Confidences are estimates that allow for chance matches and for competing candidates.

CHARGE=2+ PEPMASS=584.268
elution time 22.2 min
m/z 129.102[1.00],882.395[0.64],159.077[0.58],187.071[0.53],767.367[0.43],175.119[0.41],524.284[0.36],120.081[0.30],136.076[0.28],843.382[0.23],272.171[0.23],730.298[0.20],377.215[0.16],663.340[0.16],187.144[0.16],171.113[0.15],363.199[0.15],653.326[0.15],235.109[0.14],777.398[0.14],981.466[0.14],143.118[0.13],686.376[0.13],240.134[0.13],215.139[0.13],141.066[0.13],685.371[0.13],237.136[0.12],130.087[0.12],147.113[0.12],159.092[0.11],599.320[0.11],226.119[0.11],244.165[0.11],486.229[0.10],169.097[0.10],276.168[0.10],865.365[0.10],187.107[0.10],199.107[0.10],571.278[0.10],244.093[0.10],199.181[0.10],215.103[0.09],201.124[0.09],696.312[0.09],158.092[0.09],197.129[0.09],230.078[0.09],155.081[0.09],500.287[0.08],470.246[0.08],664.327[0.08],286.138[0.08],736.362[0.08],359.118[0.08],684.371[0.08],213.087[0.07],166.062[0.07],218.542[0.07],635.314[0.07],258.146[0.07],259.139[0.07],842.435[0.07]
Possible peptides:
- DAVDNEFTTR (confidence 99%)
Modified residues: none | Monoisotopic mass: 1166.5204 Da | Matched intensity: 41% | Bond coverage: 8 of 9 | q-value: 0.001 | Protein match: 40S ribosomal protein S4 (AA0117_g1946, A0A177E256) | Position in protein: 212-221 | Order not shown by the fragments: D1-A2
Assigned peaks: 175.119 = y1; 276.168 = y2; 377.215 = y3; 524.284 = y4; 653.326 = y5; 767.367 = y6; 882.395 = y7; 981.466 = y8; 187.071 = b2; 286.138 = b3; 158.092 = y1-NH3; 259.139 = y2-NH3; 635.314 = y5-H2O; 865.365 = y7-NH3; 159.077 = a2; 258.146 = a3; 359.118 = internal DNE; 120.081 = imm F

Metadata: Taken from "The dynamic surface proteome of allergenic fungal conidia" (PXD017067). The protease here was trypsin. Analysis was carried out on Q Exactive.